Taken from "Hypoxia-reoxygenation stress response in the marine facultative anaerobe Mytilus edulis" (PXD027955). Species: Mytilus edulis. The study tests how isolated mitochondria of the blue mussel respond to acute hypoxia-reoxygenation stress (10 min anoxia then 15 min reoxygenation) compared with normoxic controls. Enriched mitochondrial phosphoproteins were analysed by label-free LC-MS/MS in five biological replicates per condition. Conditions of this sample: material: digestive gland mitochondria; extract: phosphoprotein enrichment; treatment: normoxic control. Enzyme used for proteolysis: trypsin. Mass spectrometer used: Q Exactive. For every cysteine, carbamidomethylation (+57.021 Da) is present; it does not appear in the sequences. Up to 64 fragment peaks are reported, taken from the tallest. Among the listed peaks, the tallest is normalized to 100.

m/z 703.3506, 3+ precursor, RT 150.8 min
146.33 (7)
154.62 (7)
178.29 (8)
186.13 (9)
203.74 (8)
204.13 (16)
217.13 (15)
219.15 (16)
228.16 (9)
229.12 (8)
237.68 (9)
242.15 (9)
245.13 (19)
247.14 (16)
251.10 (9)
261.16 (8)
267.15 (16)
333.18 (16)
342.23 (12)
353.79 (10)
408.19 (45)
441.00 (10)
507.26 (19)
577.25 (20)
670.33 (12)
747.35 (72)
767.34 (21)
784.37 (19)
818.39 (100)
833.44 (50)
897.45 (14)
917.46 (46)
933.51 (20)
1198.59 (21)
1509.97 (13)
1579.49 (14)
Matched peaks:
- y2, 204.13
- y3, 333.18
- y5, 577.25
- y7, 747.35
- y8, 818.39
- y9, 917.46
- y10-NH3++, 507.26
- a2, 267.15
- int. FP-CO, 217.13
- int. LD, 229.12
- int. AGL, 242.15
- int. FP, 245.13
- int. PFY, 408.19
Sequence: FFPFYVYNIVAGLDEEGK
Posterior probability: 90%
Modified residues: none
Formula: C103H142N20O28
Error: -0.1 ppm
Share of listed intensity explained: 55%